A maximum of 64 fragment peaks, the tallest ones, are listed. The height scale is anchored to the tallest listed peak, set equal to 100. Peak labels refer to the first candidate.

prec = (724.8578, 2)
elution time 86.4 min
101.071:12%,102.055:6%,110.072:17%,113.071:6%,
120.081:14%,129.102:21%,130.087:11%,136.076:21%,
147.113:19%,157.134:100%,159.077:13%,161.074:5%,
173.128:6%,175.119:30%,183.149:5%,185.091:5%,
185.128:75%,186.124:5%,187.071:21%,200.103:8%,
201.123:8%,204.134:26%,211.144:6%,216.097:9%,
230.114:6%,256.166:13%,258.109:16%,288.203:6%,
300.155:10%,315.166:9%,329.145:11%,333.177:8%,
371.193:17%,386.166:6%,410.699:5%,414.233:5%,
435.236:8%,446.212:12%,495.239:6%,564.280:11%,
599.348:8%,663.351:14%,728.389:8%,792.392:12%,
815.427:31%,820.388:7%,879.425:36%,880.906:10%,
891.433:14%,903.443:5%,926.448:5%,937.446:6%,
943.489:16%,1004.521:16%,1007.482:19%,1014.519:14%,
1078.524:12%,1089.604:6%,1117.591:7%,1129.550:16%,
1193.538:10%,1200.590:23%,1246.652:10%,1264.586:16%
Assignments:
y1: 175.119
y2: 288.203
y3: 435.236
y4: 564.280
y5: 663.351
y6: 792.392
y7: 879.425
y8: 1007.482
y9: 1078.524
y10: 1193.538
y11: 1264.586
b2: 185.128
b3: 256.166
b4: 371.193
y5-CH4SO: 599.348
y6-CH4SO: 728.389
y7-CH4SO: 815.427
y8-CH4SO: 943.489
y8-H2O^2: 495.239
y9-CH4SO: 1014.519
y10-CH4SO: 1129.550
y11-CH4SO: 1200.590
a2: 157.134
internal-AD-CO: 159.077
internal-AD: 187.071
internal-AQ: 200.103
internal-QS: 216.097
internal-ADA: 258.109
internal-IAD: 300.155
internal-ADAQ: 386.166
immonium Q: 101.071
immonium E: 102.055
Proposed peptides:
1. AIADAQSEVEM(ox)LR | confident
Modified residues: oxidation on M11
Formula: C59H101N17O23S
Explained intensity: 65%
Backbone bonds with an ion: 11 of 12
From protein: Intermediate filament protein ifb-1 (ifb-1, Q19289)
Cleavage: one end was not made by the enzyme
Order not shown by the fragments: A1-I2

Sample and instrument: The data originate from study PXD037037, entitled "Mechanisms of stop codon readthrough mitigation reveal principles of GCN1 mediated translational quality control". Species listed for the study: Caenorhabditis elegans and Homo sapiens. The peptides result from digestion with trypsin. The instrument in this experiment was Q Exactive HF; ions were fragmented by HCD.